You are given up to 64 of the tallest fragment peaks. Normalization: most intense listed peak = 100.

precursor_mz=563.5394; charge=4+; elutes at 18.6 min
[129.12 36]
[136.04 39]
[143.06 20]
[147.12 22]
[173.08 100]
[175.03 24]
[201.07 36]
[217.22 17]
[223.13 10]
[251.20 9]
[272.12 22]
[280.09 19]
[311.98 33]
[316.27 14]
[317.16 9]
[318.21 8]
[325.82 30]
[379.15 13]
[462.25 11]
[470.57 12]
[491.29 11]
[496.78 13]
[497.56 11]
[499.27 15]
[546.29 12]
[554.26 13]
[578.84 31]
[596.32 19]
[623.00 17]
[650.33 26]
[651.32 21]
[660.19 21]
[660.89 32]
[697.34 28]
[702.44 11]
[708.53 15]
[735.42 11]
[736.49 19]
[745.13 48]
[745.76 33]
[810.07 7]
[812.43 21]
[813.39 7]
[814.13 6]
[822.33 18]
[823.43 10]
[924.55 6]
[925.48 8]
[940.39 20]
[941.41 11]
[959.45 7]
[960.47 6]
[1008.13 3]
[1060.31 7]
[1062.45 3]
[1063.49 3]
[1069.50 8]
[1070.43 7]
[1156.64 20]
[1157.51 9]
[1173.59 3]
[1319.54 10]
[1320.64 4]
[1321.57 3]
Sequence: KPVSTHLPFALTHSSAGDEEK
Conf.: confident
PTMs: none
Formula: C99H155N27O33
Precursor error: +0.2 ppm
Backbone bonds with an ion: 10 of 20
Source protein: Dehydrogenase/reductase (SDR family) member 12 (XELAEV_18013669mg, A0A974DQB8)
Species: Xenopus laevis
Stretches of unproven order: P2-H6, P8-F9, S15-E20
Fragment assignments: 745.13: y(14)^2+; 129.12: y(1)-H2O; 325.82: b(6)^2+; 650.33: b(6); 147.12: y(1); 596.32: b(11)^2+; 822.33: y(8); 623.00: y(12)^2+; 708.53: y(20)^3+; 735.42: y(7); 702.44: b(20)^3+ or y(20)-H2O^3+; 823.43: y(8) isotope; 1060.31: y(10); 959.45: y(9); 1062.45: y(20)^2+; 1173.59: y(11)

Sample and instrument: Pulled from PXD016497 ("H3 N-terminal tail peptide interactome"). The sample is from Xenopus laevis. Experimental condition: material: egg extract; extract: biotinylated H3.3 N-terminal tail peptide pull-down, streptavidin beads. The proteins underwent trypsin digestion. Fragmentation was carried out by HCD, with Orbitrap Fusion as the instrument. MS2 resolution: low (0.5 m/z tolerance).